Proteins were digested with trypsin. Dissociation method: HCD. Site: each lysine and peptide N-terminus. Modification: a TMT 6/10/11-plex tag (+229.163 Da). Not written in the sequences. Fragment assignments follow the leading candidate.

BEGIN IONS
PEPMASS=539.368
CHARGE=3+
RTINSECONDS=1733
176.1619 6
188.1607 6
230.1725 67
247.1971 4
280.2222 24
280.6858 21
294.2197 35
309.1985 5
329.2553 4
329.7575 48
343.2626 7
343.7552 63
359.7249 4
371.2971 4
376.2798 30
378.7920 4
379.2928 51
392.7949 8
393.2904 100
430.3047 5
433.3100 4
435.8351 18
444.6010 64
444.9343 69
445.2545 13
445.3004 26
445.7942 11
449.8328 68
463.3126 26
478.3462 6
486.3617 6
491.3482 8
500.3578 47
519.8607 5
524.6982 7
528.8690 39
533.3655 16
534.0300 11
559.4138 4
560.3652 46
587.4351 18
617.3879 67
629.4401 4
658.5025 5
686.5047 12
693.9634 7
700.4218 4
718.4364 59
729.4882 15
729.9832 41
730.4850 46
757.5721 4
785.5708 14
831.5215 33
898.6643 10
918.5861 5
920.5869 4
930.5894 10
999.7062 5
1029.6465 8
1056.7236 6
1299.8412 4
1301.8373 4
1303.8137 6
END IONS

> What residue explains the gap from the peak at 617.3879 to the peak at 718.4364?
gap=101.0485; residue=threonine (T); residue mass=101.0477

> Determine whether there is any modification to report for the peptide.
No, none to report.

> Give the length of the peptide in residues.
9 residues long.

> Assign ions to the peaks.
ion	m/z
tag ion	230.17
y3++	280.69
b1++	294.22
y4++	309.20
b2++	343.76
y5++	359.72
y1	376.28
b3++	393.29
y2-H2O	445.30
b4++	449.83
y2	463.31
b5-H2O++	491.35
b5++	500.36
b6-H2O++	519.86
b6++	528.87
prec-H2O+++	533.37
y3	560.37
b1	587.44
y4	617.39
a2	658.50
b2	686.50
y5-H2O	700.42
y5	718.44
a3	757.57
b3	785.57
y6	831.52
b4	898.66
y7	930.59
b5	999.71
b6	1056.72

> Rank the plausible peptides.
KVVLTGPSK
Chance of being right: 99%

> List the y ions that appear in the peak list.
y1, y2, y3, y4, y5, y6 and y7.

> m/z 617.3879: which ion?
Ion y4 is the peak at m/z 617.3879: the last 4 residues (GPSK), charge 1+.

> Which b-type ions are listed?
b1, b2, b3, b4, b5 and b6.

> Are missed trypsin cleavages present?
Number missed: 1, directly after K1.